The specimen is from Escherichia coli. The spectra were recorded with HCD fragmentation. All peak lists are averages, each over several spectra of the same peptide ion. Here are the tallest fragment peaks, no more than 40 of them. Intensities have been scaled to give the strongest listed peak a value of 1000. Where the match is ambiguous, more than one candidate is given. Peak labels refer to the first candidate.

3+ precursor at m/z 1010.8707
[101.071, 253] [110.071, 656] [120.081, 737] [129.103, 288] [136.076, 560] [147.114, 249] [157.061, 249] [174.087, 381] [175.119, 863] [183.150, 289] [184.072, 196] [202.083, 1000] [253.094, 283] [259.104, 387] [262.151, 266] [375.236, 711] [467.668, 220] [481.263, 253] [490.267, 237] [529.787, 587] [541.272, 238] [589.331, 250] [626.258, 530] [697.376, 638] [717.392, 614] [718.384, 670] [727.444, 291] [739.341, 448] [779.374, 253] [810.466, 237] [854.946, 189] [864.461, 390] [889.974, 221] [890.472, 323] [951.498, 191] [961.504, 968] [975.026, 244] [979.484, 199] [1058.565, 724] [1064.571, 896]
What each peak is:
175.119 y1 +R
262.151 y2 +S
375.236 y3 +L
490.267 y4 +D
589.331 y5 +V
717.392 y6 +Q
864.461 y7 +F
961.504 y8 +P
481.263 y8^2
1058.565 y9 +P
529.787 y9^2
1064.571 y20^2
174.087 int NS-CO
184.072 int NS-H2O
202.083 int NS
259.104 int NSG
101.071 imm Q
120.081 imm F
Proposed sequence: M[Oxidation]QALMRRNSGLASQVISLPPFQVDLSR, moderate, 65%; alternatively MQALM[Oxidation]RRNSGLASQVISLPPFQVDLSR, very weak, 25%
The site of the modification is ambiguous.
Source protein: Transcriptional regulatory protein PhoP (phoP, P23836)
Location: 112-138
Taxon: Escherichia coli